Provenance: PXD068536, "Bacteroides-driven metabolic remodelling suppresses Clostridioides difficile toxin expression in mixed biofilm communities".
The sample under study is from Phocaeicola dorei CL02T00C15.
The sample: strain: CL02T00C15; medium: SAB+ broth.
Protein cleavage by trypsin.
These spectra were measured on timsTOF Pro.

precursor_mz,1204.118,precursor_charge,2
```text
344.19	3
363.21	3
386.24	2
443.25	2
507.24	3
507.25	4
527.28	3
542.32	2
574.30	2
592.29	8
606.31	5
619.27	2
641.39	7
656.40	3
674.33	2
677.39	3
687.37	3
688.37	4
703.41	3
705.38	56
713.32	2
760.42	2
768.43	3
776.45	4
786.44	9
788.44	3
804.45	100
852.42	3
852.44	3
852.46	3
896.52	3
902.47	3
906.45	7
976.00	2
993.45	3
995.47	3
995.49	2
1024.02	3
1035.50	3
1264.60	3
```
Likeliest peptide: VVYTELVPEITQEPDYEAALK
Estimated probability: 90%
Modified residues: none
Bonds covered: 6 of 20
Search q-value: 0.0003
Taxon: Phocaeicola dorei
Measured neutral mass: 2406.221 Da
Order not fixed by the main ion series: V1-E5, P8-I10, T11-Q12, P14-K21
Ions assigned: 344.19 [b3-H2O], 574.30 [b5-H2O], 592.29 [b5], 677.39 [a6], 687.37 [b6-H2O], 705.38 [b6], 776.45 [a7], 786.44 [b7-H2O], 804.45 [b7], 906.45 [y8], 1035.50 [y9], 1264.60 [y11]